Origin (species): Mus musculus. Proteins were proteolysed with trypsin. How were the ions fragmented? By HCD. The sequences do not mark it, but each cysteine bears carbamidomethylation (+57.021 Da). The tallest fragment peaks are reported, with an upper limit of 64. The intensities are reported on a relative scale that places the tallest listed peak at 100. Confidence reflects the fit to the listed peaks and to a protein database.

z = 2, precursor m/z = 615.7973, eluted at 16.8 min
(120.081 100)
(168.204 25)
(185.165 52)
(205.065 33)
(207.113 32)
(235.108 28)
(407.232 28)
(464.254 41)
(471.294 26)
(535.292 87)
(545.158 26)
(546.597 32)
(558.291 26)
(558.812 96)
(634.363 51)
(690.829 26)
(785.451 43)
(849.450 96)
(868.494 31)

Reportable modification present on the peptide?
Yep: oxidation on M3 and oxidation on M10.

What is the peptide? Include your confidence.
FSM(ox)GSAVAGM(ox)LK (confidence 99%)

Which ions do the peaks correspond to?
immonium F = 120.081 | y9 = 849.450 | y5 = 535.292 | y6 = 634.363 | y9-CH4SO = 785.451 | y4 = 464.254 | internal M(ox)G = 205.065 | a2 = 207.113 | y3 = 407.232 | b2 = 235.108 | y5-CH4SO = 471.294

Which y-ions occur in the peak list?
y3, y4, y5, y6 and y9.

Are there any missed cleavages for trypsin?
No missed sites.